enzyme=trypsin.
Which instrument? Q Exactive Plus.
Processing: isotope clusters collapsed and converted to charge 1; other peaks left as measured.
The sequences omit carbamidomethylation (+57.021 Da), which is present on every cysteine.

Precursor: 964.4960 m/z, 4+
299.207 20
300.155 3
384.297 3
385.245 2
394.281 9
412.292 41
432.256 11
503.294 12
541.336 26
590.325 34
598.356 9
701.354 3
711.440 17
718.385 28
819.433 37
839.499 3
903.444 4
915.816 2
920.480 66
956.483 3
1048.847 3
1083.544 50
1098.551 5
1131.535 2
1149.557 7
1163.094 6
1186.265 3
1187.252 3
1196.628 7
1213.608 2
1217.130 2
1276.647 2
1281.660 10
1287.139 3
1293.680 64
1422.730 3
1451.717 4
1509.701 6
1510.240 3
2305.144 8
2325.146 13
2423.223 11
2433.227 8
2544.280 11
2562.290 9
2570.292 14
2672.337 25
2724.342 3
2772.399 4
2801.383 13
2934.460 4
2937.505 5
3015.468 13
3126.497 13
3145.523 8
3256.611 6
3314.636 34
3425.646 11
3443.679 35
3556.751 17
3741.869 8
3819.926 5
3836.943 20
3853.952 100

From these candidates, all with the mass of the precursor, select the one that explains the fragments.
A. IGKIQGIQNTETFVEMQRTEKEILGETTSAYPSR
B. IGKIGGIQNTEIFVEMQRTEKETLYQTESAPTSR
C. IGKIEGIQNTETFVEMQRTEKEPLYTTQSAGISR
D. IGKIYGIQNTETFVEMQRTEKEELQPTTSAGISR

C, which is IGKIEGIQNTETFVEMQRTEKEPLYTTQSAGISR. Matches among the b and y ions: 8 for A, 6 for B, 31 for C and 9 for D.

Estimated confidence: high
Peak assignments: 432.256 y(4), 503.294 y(5) +A, 590.325 y(6) +S, 718.385 y(7) +Q, 819.433 y(8) +T, 920.480 y(9) +T, 1083.544 y(10) +Y, 1196.628 y(11) +L, 1293.680 y(12) +P, 1422.730 y(13) +E, 1098.551 y(19) 2+, 2325.146 y(20) +E, 2672.337 y(23) +TFV, 2801.383 y(24) +E, 1451.717 y(25) 2+ +T, 1048.847 y(27) 3+ +QN, 3314.636 y(29) +GI, 3443.679 y(30) +E, 3556.751 y(31) +I, 1186.265 y(31) 3+, 3741.869 y(33) +GK, 299.207 b(3) +IGK, 412.292 b(4) +I, 541.336 b(5) +E, 598.356 b(6) +G, 711.440 b(7) +I, 839.499 b(8) +Q, 2305.144 b(20), 2433.227 b(21) +K, 1217.130 b(21) 2+, 2562.290 b(22) +E, 701.354 y(7)-NH3, 1276.647 y(12)-NH3, 3126.497 y(27)-H2O, 3425.646 y(30)-H2O, 394.281 b(4)-H2O, 2544.280 b(22)-H2O, 384.297 a(4), 300.155 internal IEG